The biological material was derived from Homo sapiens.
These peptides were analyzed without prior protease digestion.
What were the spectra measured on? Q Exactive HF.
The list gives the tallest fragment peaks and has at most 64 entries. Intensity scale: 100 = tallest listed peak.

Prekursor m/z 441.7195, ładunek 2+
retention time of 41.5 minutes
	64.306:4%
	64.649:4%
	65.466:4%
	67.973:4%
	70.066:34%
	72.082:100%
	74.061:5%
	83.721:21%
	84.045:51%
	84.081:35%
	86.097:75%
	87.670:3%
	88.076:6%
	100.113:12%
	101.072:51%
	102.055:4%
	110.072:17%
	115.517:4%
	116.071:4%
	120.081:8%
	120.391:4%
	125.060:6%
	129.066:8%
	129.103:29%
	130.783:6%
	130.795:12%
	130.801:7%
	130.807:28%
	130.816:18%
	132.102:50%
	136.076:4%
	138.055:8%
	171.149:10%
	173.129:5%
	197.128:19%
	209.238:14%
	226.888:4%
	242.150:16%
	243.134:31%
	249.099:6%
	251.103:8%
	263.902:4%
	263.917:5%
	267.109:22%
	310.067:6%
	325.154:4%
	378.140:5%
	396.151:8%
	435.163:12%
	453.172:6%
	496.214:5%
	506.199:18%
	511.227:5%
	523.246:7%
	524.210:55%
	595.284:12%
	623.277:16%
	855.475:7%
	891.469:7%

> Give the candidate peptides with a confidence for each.
EHEGAVQL
Probability correct: 99%
Alternatives: -

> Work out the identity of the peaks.
m/z 132.102: y1
m/z 267.109: b2
m/z 396.151: b3
m/z 453.172: b4
m/z 524.210: b5
m/z 623.277: b6
m/z 242.150: y2-18
m/z 243.134: y2-17
m/z 249.099: b2-18
m/z 378.140: b3-18
m/z 435.163: b4-18
m/z 506.199: b5-18
m/z 102.055: a1
m/z 496.214: a5
m/z 595.284: a6
m/z 129.066: int(GA)
m/z 72.082: imm. V
m/z 84.045: imm. E-18
m/z 86.097: imm. L/I
m/z 101.072: imm. Q
m/z 110.072: imm. H

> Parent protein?
Peripheral-type benzodiazepine receptor-associated protein 1 (TSPOAP1, O95153), residues 482 to 489.